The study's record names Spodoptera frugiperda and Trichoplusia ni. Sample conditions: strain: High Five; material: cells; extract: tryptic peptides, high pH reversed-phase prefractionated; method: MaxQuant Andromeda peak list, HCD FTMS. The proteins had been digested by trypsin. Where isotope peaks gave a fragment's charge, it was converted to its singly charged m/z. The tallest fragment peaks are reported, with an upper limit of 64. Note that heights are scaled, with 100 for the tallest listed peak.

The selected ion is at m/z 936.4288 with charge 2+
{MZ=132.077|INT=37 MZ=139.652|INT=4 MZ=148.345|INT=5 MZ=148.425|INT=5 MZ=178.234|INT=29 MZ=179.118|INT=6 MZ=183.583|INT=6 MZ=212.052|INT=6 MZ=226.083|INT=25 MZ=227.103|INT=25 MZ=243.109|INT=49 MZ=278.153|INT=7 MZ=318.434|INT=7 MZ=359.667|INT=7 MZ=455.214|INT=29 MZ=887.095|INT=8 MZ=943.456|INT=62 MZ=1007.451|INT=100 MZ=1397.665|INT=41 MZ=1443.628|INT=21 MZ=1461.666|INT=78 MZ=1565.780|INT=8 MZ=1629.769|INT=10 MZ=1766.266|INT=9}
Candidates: {"NQPAPELDPQM[Oxidation]LEDMK": "85%"}
Chemical formula: C78H126N20O29S2
Theoretical neutral mass: 1870.8441 Da
Precursor mass error: -0.6 ppm
Intensity explained: 71%
Bonds covered: 4 of 15
Source protein: Neurochondrin homolog (LOC113498920, A0A7E5W2Y6)
Species: Trichoplusia ni
Fragment ions: y2 = 278.153; y8 = 1007.451; y12 = 1461.666; b2 = 243.109; y8-CH4SO = 943.456; y12-CH4SO = 1397.665; b2-NH3 = 226.083; internal PE = 227.103; internal PELD = 455.214